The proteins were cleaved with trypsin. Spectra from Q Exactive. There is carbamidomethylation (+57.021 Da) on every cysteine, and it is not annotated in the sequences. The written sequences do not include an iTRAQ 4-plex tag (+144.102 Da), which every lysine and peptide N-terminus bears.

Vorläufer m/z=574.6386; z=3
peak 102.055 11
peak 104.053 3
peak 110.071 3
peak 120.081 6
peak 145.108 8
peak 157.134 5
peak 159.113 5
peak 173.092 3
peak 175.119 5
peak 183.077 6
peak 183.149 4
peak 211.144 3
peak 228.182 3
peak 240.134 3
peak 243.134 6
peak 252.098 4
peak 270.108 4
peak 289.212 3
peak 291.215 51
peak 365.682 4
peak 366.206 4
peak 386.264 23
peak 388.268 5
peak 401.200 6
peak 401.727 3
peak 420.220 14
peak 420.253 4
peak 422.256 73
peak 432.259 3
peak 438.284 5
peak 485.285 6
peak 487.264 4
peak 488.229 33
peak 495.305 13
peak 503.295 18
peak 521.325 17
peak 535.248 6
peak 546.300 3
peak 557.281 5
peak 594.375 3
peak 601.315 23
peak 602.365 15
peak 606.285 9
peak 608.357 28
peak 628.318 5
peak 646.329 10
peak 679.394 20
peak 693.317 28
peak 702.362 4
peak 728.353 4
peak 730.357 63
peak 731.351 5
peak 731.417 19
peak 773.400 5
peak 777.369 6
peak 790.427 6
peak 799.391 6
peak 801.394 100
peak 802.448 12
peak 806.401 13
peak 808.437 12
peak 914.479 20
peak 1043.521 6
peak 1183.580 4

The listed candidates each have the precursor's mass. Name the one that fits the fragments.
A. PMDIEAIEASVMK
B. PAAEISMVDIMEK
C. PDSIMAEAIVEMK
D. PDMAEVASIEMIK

Best fit: A

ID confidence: confident, 99%
Peaks accounted for: imm(E) at 102.055; imm(M) at 104.053; intact tag at 145.108; int(IE) at 243.134; y1 at 291.215; y2 at 422.256; b3 at 488.229; y3 at 521.325; b4 at 601.315; y4 at 608.357; y5 at 679.394; a5 at 702.362; b5 at 730.357; a6 at 773.400; y6-H2O at 790.427; b6 at 801.394; y6 at 808.437; b7 at 914.479; b8 at 1043.521; b10-H2O at 1183.580